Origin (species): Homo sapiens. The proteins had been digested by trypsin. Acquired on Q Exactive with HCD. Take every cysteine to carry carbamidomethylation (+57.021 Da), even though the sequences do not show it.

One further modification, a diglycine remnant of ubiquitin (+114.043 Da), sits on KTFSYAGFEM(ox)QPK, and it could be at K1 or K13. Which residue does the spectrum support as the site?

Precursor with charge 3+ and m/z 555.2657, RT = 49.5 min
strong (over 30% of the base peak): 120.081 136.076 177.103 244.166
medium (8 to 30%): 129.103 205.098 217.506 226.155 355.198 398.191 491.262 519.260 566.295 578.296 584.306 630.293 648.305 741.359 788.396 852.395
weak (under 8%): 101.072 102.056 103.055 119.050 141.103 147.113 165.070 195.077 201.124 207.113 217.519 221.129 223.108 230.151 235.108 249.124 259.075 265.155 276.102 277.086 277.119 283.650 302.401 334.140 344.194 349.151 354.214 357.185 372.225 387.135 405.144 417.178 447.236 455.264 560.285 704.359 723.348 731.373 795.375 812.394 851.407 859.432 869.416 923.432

Ion evidence (y(2) at 244.166, y(5) at 648.305 and y(7) at 852.395) fits K1, not K13. K1 is the site: K(gg)TFSYAGFEM(ox)QPK.

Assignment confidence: 99%
Ion assignments: 120.081 [immonium F], 136.076 [immonium Y], 244.166 [y(2)], 177.103 [internal GF-CO], 648.305 [y(5)], 852.395 [y(7)], 788.396 [y(7)-CH4SO], 741.359 [b(5)], 519.260 [y(4)], 578.296 [b(4)], 584.306 [y(5)-CH4SO], 491.262 [b(3)], 355.198 [y(3)-NH3], 205.098 [internal GF], 398.191 [y(6)²⁺], 630.293 [y(5)-H2O], 226.155 [y(2)-H2O], 129.103 [y(1)-H2O], 723.348 [b(5)-H2O], 560.285 [b(4)-H2O], 276.102 [internal M(ox)Q], 147.113 [y(1)], 795.375 [y(6)], 249.124 [internal TF], 354.214 [y(3)-H2O], 455.264 [y(4)-CH4SO], 259.075 [internal EM(ox)-H2O], 101.072 [immonium Q], 207.113 [internal FS-CO], 869.416 [b(7)], 277.119 [internal FE], 235.108 [internal FS], 334.140 [internal GFE], 731.373 [y(6)-CH4SO], 277.086 [internal EM(ox)], 344.194 [b(2)], 923.432 [y(8)], 102.056 [immonium E], 859.432 [y(8)-CH4SO], 221.129 [internal TF-CO], 851.407 [b(7)-H2O], 387.135 [internal EM(ox)Q-H2O], 372.225 [y(3)], 405.144 [internal EM(ox)Q], 812.394 [b(6)]